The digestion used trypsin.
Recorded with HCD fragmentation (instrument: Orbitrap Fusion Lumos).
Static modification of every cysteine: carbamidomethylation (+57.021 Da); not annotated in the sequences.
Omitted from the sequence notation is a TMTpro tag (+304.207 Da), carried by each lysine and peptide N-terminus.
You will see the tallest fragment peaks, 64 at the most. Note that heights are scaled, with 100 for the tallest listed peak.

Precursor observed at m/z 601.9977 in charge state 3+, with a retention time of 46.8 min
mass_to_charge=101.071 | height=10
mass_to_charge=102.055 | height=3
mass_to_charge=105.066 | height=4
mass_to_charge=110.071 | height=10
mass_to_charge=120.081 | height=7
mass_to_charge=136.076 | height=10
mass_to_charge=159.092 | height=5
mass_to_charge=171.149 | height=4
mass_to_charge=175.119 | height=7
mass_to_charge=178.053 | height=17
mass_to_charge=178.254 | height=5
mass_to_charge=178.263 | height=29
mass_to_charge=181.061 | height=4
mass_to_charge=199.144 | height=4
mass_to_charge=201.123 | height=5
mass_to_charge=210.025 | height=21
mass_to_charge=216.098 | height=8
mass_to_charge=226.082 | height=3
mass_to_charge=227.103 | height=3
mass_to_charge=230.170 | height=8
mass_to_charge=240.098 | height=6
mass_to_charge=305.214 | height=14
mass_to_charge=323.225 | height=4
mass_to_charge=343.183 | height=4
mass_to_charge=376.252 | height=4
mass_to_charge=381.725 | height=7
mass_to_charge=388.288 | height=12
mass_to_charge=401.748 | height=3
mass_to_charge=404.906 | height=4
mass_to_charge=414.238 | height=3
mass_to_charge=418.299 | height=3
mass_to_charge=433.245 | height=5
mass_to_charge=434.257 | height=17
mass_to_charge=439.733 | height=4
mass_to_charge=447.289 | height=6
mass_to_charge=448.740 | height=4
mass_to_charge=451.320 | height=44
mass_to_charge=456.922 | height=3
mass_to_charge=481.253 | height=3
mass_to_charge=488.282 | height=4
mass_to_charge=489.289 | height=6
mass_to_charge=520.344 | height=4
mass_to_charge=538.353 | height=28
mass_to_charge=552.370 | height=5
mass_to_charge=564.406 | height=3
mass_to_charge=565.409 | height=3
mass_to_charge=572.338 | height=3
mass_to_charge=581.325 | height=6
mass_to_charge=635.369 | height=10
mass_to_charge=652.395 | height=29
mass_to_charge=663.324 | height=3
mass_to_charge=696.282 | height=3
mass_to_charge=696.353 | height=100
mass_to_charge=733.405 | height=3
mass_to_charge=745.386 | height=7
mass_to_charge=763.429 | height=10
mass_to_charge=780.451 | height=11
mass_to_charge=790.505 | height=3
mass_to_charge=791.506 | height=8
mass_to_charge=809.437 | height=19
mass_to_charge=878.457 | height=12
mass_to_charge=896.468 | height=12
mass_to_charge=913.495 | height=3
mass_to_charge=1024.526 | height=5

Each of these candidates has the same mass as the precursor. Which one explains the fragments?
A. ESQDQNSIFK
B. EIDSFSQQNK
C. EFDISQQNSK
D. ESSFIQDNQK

Chosen: C (EFDISQQNSK). Looking at matched b and y ions, we get 2 for A, 3 for B, 10 for C and 2 for D.

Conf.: firm, 99%
Ion assignments: 101.07 (Q immonium), 102.06 (E immonium), 120.08 (F immonium), 201.12 (internal IS), 216.10 (internal SQ), 305.21 (tag ion), 381.73 (y4-H2O++), 434.26 (b1), 451.32 (y1), 520.34 (y2-H2O), 538.35 (y2), 581.33 (b2), 635.37 (y3-NH3), 652.40 (y3), 696.35 (b3), 763.43 (y4-NH3), 780.45 (y4), 809.44 (b4), 878.46 (b5-H2O), 896.47 (b5), 1024.53 (b6)